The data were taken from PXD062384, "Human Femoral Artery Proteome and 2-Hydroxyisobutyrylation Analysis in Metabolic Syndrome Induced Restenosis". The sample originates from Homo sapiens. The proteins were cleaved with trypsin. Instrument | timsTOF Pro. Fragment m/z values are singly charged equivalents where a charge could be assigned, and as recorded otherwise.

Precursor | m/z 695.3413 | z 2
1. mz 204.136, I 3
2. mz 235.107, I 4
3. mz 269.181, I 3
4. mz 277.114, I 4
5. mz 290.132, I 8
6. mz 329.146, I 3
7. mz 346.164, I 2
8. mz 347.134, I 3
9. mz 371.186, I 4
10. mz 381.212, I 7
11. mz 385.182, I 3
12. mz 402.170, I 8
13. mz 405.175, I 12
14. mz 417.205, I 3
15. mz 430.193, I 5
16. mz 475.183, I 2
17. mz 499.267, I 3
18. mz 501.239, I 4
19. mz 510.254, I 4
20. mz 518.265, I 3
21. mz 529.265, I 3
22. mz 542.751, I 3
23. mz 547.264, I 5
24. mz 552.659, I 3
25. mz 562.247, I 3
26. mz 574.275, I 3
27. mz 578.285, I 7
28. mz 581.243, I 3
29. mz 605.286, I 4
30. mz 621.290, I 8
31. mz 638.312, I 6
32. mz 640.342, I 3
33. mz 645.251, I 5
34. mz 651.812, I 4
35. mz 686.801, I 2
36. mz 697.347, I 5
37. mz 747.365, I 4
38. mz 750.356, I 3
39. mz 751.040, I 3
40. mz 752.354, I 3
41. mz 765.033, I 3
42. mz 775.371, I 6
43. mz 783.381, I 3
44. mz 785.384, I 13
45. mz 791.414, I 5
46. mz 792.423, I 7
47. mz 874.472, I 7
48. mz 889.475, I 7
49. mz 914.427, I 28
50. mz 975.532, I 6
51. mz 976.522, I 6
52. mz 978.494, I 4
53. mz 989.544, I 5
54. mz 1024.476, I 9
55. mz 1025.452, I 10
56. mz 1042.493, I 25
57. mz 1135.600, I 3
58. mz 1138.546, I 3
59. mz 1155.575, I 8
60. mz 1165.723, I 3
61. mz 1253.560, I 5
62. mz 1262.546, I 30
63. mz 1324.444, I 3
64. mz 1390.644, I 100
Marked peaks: y7 914.43, y8 1042.49, y6 785.38, int QEF 405.18, y8-17 1025.45, y8-18 1024.48, y9 1155.58, y5-17 621.29, y3 381.21, y9^2+ 578.29, y5 638.31, b5 605.29, y4 510.25, b2 235.11, y9-17 1138.55, b6 752.35
Candidate: AYIQEFQEFSK
Reliability: probable
Elemental formula: C65H92N14O20
Monoisotopic mass: 1388.6612 Da
Precursor mass error: +4.9 ppm
Explained intensity: 33%
Bond coverage: 7 of 10
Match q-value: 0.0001
Protein match: Olfactomedin-like protein 1 (OLFML1, Q6UWY5)